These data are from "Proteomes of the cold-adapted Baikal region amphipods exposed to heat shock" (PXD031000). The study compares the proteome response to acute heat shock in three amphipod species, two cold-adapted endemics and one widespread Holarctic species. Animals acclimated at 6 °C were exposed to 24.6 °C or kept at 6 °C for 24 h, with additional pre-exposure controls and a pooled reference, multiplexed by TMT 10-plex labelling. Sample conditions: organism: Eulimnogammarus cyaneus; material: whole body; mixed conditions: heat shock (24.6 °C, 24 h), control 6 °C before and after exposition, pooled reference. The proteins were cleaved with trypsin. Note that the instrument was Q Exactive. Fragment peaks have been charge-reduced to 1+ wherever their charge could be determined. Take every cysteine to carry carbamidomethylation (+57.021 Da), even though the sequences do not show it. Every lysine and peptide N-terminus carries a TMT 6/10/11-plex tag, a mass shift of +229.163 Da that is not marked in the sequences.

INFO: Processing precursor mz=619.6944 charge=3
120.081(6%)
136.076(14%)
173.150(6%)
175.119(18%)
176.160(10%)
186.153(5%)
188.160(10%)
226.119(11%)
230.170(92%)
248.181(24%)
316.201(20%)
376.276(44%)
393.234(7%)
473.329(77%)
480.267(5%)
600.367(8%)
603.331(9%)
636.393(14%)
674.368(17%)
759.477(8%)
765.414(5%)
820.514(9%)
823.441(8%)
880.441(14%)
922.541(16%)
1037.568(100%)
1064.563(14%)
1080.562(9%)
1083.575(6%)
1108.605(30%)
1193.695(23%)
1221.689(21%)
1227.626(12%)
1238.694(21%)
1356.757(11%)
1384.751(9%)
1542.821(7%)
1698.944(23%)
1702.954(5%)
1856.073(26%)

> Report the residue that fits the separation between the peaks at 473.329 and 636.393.
They sit 163.064 apart, and that matches tyrosine (Y) (residue mass 163.063).

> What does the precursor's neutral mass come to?
A neutral mass of 1856.061 Da follows from (m/z − 1.00728) × 3.

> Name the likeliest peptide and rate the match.
1. YGKDDALYPK, probability 99%

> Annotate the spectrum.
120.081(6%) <?>
136.076(14%) <Y immonium>
173.150(6%) <?>
175.119(18%) <?>
176.160(10%) <?>
186.153(5%) <?>
188.160(10%) <?>
226.119(11%) <?>
230.170(92%) <whole tag>
248.181(24%) <?>
316.201(20%) <?>
376.276(44%) <y1>
393.234(7%) <b1>
473.329(77%) <y2>
480.267(5%) <?>
600.367(8%) <?>
603.331(9%) <?>
636.393(14%) <y3>
674.368(17%) <?>
759.477(8%) <?>
765.414(5%) <?>
820.514(9%) <y5>
823.441(8%) <?>
880.441(14%) <?>
922.541(16%) <b4>
1037.568(100%) <b5>
1064.563(14%) <?>
1080.562(9%) <?>
1083.575(6%) <?>
1108.605(30%) <b6>
1193.695(23%) <a7>
1221.689(21%) <b7>
1227.626(12%) <?>
1238.694(21%) <?>
1356.757(11%) <a8>
1384.751(9%) <b8>
1542.821(7%) <?>
1698.944(23%) <?>
1702.954(5%) <?>
1856.073(26%) <?>

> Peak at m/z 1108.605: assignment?
The signal at m/z 1108.605 is annotated b6: the first 6 residues (YGKDDA), charge 1+.

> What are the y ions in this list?
y1, y2, y3 and y5.